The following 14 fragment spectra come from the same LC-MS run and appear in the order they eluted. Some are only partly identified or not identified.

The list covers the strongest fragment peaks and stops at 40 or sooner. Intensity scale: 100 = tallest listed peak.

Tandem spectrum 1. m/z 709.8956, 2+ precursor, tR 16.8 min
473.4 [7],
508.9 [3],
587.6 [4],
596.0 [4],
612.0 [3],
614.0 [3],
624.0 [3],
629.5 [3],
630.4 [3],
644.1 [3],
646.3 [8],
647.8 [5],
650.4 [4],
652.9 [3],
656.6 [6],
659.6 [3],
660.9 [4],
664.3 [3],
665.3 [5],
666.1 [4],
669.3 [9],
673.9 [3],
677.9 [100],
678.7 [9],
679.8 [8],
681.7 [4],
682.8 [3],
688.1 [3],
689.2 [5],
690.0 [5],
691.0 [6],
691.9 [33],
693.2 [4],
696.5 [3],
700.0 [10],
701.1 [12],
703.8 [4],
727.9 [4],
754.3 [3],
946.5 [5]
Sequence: (tmt)-QM(ox)AQQNPK(tmt) - strong
Formula: C54[13C]8H105N15[15N]2O18S | Cleavages seen: 2 of 7 | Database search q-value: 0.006
Interpreted peaks: 473.4 is y2; 587.6 is y3; 701.1 is precursor-H2O++; 946.5 is b6

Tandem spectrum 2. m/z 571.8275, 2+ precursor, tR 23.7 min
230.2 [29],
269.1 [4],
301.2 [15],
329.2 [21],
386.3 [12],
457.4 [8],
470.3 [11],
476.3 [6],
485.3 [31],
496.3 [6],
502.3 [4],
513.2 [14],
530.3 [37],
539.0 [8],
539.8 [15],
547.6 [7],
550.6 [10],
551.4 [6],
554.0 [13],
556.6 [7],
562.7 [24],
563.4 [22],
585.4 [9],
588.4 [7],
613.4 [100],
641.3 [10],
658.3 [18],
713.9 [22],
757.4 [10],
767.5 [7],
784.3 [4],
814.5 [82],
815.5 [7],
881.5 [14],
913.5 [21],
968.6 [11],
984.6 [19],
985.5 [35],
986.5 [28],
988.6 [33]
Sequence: (tmt)-VGVQPGNSR - very strong
Formula: C45[13C]4H84N15[15N]O15 | Cleavages seen: 7 of 8 | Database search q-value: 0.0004
Interpreted peaks: 301.2 is a1; 329.2 is b1; 386.3 is b2; 457.4 is a3; 485.3 is b3; 513.2 is y5-NH3; 530.3 is y5; 562.7 is precursor-H2O++; 585.4 is a4; 613.4 is b4; 641.3 is y6-NH3; 658.3 is y6; 757.4 is y7; 767.5 is b6; 814.5 is y8; 815.5 is y8 iso1; 881.5 is b7; 968.6 is b8

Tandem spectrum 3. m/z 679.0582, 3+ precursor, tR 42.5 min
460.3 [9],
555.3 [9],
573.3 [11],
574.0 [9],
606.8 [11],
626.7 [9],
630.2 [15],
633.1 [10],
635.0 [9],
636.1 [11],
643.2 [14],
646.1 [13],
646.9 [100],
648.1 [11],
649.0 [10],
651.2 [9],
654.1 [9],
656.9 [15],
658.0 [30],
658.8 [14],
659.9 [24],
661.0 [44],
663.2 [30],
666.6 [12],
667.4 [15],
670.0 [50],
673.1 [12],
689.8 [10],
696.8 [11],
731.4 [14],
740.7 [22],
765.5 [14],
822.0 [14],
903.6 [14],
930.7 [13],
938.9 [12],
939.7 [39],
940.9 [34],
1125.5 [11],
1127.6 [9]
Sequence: (tmt)-YLHSC(cam)PESVK(tmt)K(tmt) - strong
Formula: C83[13C]12H154N19[15N]3O24S | Cleavages seen: 4 of 10 | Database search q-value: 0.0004
Interpreted peaks: 460.3 is y4++; 573.3 is y6++; 673.1 is precursor-H2O+++; 696.8 is y8++; 765.5 is y9++

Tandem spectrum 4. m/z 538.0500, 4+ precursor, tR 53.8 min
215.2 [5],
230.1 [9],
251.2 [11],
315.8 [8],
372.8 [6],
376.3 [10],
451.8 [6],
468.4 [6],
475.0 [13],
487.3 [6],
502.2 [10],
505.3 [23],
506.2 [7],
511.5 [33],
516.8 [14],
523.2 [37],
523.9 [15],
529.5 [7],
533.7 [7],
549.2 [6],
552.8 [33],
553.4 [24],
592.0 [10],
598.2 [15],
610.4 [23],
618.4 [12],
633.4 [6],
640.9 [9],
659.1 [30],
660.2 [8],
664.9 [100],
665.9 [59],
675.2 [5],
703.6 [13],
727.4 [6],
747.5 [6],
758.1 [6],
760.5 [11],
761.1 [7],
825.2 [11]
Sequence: (tmt)-RDENWDK(tmt)EIEK(tmt) - very strong
Formula: C86[13C]12H156N21[15N]3O29 | Cleavages seen: 9 of 10 | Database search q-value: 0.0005
Interpreted peaks: 251.2 is b2++; 315.8 is b3++; 372.8 is b4++; 376.3 is y1; 487.3 is y2-H2O; 505.3 is y2; 506.2 is y2 iso1; 511.5 is b8+++; 523.2 is b6++; 533.7 is precursor-H2O++++; 552.8 is y5++; 610.4 is y6++; 618.4 is y3; 703.6 is y7++; 727.4 is b4-NH3; 747.5 is y4; 760.5 is y8++; 825.2 is y9++

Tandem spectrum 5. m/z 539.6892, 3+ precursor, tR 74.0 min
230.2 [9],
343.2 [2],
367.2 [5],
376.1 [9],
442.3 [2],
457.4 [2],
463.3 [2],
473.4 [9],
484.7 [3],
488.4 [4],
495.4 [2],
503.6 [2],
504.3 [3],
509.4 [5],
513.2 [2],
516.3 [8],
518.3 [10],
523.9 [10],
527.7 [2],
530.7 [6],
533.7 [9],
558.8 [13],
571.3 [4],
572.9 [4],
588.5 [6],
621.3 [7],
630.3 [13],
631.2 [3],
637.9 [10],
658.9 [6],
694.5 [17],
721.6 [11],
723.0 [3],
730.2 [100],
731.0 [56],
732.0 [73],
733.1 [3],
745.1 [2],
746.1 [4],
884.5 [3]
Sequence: (tmt)-LVEAIEK(tmt)K(tmt) - strong
Formula: C66[13C]12H136N13[15N]3O19 | Cleavages seen: 6 of 7 | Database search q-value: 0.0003
Interpreted peaks: 343.2 is b1; 376.1 is y1; 442.3 is b2; 488.4 is y4++; 523.9 is y5++; 533.7 is precursor-H2O+++; 571.3 is b3; 588.5 is y6++; 621.3 is b7++; 637.9 is y7++; 884.5 is b6

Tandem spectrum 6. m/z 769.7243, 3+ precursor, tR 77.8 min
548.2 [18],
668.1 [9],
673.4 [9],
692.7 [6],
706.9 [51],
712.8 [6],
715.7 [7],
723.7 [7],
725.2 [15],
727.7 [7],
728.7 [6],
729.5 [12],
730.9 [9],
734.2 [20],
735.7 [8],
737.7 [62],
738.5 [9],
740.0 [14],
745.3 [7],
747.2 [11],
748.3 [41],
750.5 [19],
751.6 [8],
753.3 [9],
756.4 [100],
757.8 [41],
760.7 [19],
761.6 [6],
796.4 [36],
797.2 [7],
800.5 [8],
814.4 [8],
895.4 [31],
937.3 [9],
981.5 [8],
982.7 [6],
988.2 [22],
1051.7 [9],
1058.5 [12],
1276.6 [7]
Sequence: (tmt)-RLAVPTEVSTEVPEM(ox)DTST - weak
Interpreted peaks: 548.2 is b8++; 706.9 is b11++; 756.4 is b12++; 796.4 is y7; 797.2 is y7 iso1; 895.4 is y8

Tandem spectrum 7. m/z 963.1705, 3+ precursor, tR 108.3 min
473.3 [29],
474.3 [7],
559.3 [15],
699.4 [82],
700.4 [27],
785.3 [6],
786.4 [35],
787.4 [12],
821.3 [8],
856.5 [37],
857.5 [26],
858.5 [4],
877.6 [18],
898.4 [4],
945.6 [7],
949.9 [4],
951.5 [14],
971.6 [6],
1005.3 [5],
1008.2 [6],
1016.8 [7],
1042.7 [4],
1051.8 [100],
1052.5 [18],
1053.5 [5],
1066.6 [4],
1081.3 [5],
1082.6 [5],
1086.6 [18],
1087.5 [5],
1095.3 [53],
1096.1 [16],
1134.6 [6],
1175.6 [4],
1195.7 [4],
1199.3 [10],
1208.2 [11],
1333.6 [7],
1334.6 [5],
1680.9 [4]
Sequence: (tmt)-LSEPSLPIEDSQDLYNASPEPK(tmt) - strong
Formula: C122[13C]8H205N27[15N]2O44 | Cleavages seen: 10 of 21 | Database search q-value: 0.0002
Interpreted peaks: 473.3 is y2; 474.3 is y2 iso1; 559.3 is b3; 699.4 is y4; 700.4 is y4 iso1; 786.4 is y5; 787.4 is y5 iso1; 856.5 is b6; 857.5 is y6; 858.5 is y6 iso1; 877.6 is b14++; 971.6 is y7; 1016.8 is y16++; 1042.7 is b17-H2O++; 1051.8 is b17++; 1066.6 is b8; 1095.3 is b18++; 1134.6 is y8; 1195.7 is b9; 1199.3 is b20-H2O++; 1208.2 is b20++

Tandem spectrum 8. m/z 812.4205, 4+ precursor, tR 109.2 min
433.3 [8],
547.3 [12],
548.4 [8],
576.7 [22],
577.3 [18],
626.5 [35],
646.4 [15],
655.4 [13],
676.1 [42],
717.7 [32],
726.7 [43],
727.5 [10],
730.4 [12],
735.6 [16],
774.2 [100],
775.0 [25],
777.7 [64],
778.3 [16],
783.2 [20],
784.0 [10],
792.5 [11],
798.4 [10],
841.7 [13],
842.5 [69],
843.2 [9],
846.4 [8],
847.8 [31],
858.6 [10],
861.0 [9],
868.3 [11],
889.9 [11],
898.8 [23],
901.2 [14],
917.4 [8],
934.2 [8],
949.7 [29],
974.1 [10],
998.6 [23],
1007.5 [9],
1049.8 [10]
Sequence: (tmt)-SIPQPDGEVVVTLEPC(cam)EGAETYVNGK(tmt) - strong
Formula: C136[13C]8H230N32[15N]2O48S | Cleavages seen: 9 of 25 | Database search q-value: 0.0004
Interpreted peaks: 433.3 is y2; 547.3 is y3; 626.5 is b10++; 646.4 is y4; 655.4 is b4; 676.1 is b11++; 774.2 is b13-H2O++; 777.7 is y12++; 783.2 is b13++; 792.5 is y5-NH3; 847.8 is b14++; 898.8 is y14++; 998.6 is y16++

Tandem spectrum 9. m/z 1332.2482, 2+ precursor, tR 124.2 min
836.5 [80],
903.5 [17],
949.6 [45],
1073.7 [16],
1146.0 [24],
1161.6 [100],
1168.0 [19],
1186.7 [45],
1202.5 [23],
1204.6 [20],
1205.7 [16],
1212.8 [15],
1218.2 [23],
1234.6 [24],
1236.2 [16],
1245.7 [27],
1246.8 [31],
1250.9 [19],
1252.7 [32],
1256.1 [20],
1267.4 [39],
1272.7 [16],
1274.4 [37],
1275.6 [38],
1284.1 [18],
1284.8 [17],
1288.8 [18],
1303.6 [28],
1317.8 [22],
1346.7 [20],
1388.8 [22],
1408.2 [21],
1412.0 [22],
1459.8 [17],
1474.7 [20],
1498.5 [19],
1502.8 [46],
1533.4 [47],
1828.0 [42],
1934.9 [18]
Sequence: (tmt)-SLSVLSSSTIIANPDIPEAYK(tmt) - strong
Formula: C114[13C]8H201N25[15N]2O38 | Cleavages seen: 7 of 20 | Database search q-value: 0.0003
Interpreted peaks: 836.5 is y5; 903.5 is b7; 949.6 is y6; 1073.7 is b9-H2O; 1161.6 is y8; 1186.7 is b10-H2O; 1204.6 is b10; 1205.7 is b10 iso1; 1275.6 is y9; 1317.8 is b11; 1346.7 is y10; 1388.8 is b12; 1459.8 is y11; 1502.8 is b13; 1828.0 is b16

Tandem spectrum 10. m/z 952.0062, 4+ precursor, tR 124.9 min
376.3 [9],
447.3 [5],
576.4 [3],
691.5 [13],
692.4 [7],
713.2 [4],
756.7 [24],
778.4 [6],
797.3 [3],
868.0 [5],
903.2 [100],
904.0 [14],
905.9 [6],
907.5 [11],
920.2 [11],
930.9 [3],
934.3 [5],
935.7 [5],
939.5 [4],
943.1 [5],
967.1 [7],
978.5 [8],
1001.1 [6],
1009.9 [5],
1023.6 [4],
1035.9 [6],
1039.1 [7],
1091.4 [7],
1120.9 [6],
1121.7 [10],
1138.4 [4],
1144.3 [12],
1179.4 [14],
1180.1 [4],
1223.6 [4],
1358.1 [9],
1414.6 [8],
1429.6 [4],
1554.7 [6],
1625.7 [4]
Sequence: (tmt)-AGQLDAEAAGLREPPVPPATADPFLLAESDEAK(tmt) - strong
Formula: C163[13C]8H272N40[15N]2O55 | Cleavages seen: 12 of 32 | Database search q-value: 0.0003
Interpreted peaks: 376.3 is y1; 447.3 is y2; 576.4 is y3; 691.5 is y4; 692.4 is y4 iso1; 756.7 is b13++; 778.4 is y5; 903.2 is b16++; 907.5 is y6; 978.5 is y7; 1001.1 is y17++; 1091.4 is y8; 1121.7 is b21++; 1179.4 is b22++; 1358.1 is b25++

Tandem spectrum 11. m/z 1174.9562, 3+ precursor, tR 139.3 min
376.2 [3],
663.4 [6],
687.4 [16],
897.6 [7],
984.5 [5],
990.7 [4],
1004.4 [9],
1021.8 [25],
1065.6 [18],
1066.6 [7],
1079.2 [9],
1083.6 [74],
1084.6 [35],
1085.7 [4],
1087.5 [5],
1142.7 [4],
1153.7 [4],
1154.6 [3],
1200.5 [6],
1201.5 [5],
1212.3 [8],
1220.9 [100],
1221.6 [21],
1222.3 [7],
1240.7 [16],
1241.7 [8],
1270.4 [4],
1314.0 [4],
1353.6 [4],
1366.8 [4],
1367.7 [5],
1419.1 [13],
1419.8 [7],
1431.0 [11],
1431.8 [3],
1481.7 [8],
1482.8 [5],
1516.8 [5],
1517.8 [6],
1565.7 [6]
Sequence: (tmt)-QTEVPLSVPWDPSNQVYLSYNNVSSLK(tmt) - very strong
Formula: C154[13C]8H250N36[15N]2O49 | Cleavages seen: 14 of 26 | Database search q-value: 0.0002
Interpreted peaks: 376.2 is y1; 663.4 is y4; 687.4 is b4; 897.6 is b6; 984.5 is b7; 990.7 is y7; 1004.4 is b16++; 1021.8 is y16++; 1065.6 is b8-H2O; 1079.2 is y17++; 1083.6 is b8; 1084.6 is b8 iso1; 1153.7 is y8; 1154.6 is y8 iso1; 1212.3 is y19-NH3++; 1220.9 is y19++; 1240.7 is y9; 1241.7 is y9 iso1; 1270.4 is y20++; 1353.6 is y10; 1366.8 is b10; 1419.1 is y23++; 1431.0 is b23++; 1481.7 is b11; 1482.8 is b11 iso1; 1516.8 is y11; 1517.8 is b25++

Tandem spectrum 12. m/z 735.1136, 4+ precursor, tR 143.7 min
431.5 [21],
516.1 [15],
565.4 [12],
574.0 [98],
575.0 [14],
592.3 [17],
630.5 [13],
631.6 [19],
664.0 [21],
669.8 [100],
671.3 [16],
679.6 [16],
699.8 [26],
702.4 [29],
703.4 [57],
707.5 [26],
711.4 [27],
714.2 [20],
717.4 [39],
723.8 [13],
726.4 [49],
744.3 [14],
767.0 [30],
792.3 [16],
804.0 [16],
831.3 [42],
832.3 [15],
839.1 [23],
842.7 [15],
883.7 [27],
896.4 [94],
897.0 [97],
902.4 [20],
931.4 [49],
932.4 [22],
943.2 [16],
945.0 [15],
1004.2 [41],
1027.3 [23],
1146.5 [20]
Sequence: (tmt)-IDPFGGDPFK(tmt)GSDPFASDC(cam)FFR - strong
Formula: C130[13C]8H195N29[15N]2O38S | Cleavages seen: 9 of 21 | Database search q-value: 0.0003
Interpreted peaks: 574.0 is y9++; 669.8 is y15+++; 702.4 is b4; 703.4 is y12++; 744.3 is y5; 767.0 is b10++; 831.3 is y6; 832.3 is y6 iso1; 839.1 is b12++; 896.4 is b13++; 902.4 is y7; 931.4 is b7; 932.4 is b7 iso1; 945.0 is b14++; 1004.2 is y15++; 1146.5 is y9

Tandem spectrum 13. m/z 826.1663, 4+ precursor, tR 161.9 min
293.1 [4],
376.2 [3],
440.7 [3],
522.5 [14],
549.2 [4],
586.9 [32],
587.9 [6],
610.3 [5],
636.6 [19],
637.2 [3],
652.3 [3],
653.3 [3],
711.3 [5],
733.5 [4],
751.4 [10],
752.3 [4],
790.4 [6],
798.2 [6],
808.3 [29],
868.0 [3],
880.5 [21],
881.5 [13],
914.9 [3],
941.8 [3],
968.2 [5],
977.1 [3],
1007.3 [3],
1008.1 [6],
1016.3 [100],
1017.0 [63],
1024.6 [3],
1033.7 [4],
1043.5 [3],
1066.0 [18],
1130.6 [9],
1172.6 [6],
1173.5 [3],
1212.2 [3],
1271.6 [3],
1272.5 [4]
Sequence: (tmt)-GFAFVEYEVPEAAQLALEQMNSVM(ox)LGGR - moderate / (tmt)-GFAFVEYEVPEAAQLALEQM(ox)NSVMLGGR - very weak
Interpreted peaks for the leading candidate: 522.5 is b7++; 549.2 is y5; 586.9 is b8++; 636.6 is b9++; 652.3 is b4; 711.3 is y13++; 733.5 is b5-H2O; 751.4 is b5; 752.3 is b5 iso1; 880.5 is b6; 881.5 is b6 iso1; 1016.3 is y19++; 1043.5 is b7; 1066.0 is y20++; 1172.6 is b8; 1173.5 is b8 iso1; 1271.6 is b9

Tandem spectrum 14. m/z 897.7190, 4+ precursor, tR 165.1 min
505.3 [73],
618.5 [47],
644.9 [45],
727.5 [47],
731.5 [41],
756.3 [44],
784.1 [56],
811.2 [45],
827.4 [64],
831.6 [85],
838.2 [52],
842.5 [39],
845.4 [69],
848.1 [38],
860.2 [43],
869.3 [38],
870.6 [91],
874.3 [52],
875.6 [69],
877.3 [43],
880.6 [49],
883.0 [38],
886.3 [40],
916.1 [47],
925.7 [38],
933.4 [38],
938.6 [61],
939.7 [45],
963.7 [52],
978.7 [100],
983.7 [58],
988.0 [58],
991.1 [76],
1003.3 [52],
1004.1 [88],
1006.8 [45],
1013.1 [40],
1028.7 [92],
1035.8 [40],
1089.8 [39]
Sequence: (tmt)-NSLDTNLTSMFLQNFSEEDLVTQILEK(tmt) - weak
Interpreted peaks: 505.3 is y2; 618.5 is y3; 731.5 is y4; 848.1 is b13++; 978.7 is b15++

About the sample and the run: Sample species: Homo sapiens. Sample details: fraction: 17. Digestion protease: trypsin. Note that the data were acquired on Orbitrap Fusion Lumos with CID fragmentation. MS2 resolution: low (0.5 m/z tolerance).